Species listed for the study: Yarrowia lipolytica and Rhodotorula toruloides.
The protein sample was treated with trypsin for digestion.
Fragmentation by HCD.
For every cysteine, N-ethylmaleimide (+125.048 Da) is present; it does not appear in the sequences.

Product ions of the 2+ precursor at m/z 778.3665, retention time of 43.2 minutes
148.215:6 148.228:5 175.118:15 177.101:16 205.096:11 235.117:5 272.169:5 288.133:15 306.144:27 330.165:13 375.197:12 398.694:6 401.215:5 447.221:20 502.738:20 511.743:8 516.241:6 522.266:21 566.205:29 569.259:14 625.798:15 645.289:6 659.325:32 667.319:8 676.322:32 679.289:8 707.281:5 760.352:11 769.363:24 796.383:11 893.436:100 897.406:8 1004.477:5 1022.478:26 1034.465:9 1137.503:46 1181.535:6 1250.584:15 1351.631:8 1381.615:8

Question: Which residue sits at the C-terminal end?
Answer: Arginine, symbol R.

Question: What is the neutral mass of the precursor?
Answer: With 1.00728 as the proton mass, (m/z − 1.00728) × 2 = 1554.718 Da.

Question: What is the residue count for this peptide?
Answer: Residue count: 13.

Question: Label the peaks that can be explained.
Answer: y1 at 175.118, y3 at 375.197, y4 at 522.266, y5 at 659.325, y6 at 796.383, y6^2 at 398.694, y7 at 893.436, y7^2 at 447.221, y8 at 1022.478, y8^2 at 511.743, y9 at 1137.503, y9^2 at 569.259, y10 at 1250.584, y10^2 at 625.798, y11 at 1351.631, y11^2 at 676.322, b2 at 205.096, b3 at 306.144, b7 at 760.352, b8 at 897.406, b9 at 1034.465, b10 at 1181.535, b12 at 1381.615, y8-H2O^2 at 502.738, y11-H2O^2 at 667.319, b3-H2O at 288.133, b4-H2O at 401.215, b5-H2O at 516.241, b6-H2O at 645.289, a2 at 177.101, precursor-H2O^2 at 769.363, internal PH at 235.117, internal TLD at 330.165

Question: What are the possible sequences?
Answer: GFTLDEPHHFAER - almost certain

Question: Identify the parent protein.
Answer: Hsp90 protein-domain containing protein (AAT19DRAFT_11492, A0A2S9ZWY4, Rhodotorula toruloides), residues 742 to 754 (not unique: other genes encoding it, 4).

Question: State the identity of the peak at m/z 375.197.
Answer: mz=375.197; ion=y3; description=the last 3 residues (AER), charge 1+